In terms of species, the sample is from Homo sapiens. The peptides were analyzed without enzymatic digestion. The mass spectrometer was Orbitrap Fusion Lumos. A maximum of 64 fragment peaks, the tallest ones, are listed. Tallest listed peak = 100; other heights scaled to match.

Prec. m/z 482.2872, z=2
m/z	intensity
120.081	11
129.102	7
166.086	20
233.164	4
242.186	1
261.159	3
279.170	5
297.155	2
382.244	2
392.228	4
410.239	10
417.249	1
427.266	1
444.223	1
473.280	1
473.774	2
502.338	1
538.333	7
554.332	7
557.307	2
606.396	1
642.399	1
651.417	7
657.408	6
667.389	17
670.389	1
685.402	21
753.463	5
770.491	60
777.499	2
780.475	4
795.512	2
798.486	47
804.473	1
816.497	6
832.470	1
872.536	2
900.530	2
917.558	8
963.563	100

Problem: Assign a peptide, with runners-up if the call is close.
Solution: (pyro)-QGKLKFLF
Reliability: 99%
Could also be: n/a

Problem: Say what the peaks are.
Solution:
| m/z | ion |
|---|---|
| 120.081 | F immonium |
| 166.086 | y1 |
| 242.186 | internal KL |
| 261.159 | b5-NH3++ |
| 279.170 | y2 |
| 297.155 | b3 |
| 382.244 | a4 |
| 392.228 | b4-H2O |
| 410.239 | b4 |
| 473.280 | precursor-H2O++ |
| 473.774 | precursor-NH3++ |
| 502.338 | internal LKFL |
| 538.333 | b5 |
| 554.332 | y4 |
| 657.408 | a6 |
| 667.389 | b6-H2O |
| 685.402 | b6 |
| 770.491 | a7 |
| 780.475 | b7-H2O |
| 795.512 | y6 |
| 798.486 | b7 |
| 963.563 | precursor |

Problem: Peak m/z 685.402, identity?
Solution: Ion: b6. m/z: 685.402. Corresponds to the first 6 residues (QGKLKF), charge 1+.

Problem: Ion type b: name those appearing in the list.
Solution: b3, b4, b5, b6 and b7.